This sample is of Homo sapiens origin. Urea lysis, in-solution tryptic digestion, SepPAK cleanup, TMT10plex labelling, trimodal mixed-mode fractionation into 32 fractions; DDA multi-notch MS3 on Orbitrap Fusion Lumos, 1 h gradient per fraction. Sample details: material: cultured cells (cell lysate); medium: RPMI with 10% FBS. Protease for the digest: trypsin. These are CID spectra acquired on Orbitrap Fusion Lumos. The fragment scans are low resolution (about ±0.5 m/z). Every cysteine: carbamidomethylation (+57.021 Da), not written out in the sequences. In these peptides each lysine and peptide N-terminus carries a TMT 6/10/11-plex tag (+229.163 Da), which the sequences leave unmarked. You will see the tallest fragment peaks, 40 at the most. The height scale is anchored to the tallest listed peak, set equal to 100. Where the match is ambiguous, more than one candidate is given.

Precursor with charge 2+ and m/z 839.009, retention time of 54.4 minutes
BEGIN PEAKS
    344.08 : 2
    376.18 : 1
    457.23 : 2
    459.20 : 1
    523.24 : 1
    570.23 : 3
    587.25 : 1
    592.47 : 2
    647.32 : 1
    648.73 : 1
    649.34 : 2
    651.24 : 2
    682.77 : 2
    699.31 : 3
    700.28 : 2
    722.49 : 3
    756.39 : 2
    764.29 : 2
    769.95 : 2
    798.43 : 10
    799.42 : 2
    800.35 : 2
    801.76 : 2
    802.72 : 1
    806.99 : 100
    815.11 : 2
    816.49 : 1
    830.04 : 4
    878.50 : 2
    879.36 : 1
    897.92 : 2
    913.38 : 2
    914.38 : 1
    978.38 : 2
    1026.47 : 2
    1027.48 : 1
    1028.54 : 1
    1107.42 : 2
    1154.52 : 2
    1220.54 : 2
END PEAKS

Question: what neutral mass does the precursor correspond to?
1676.003 Da, the result of (m/z minus 1.00728) times 2.

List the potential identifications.
NILETLLQM(ox)K
Estimated probability: 0.99

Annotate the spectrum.
| m/z | ion |
|---|---|
| 570.23 | b3 |
| 651.24 | y3 |
| 699.31 | b4 |
| 700.28 | b4 13C |
| 764.29 | y4 |
| 830.04 | prec-H2O++ |
| 913.38 | b6 |
| 914.38 | b6 13C |
| 978.38 | y6 |
| 1026.47 | b7 |
| 1027.48 | b7 13C |
| 1154.52 | b8 |
| 1220.54 | y8 |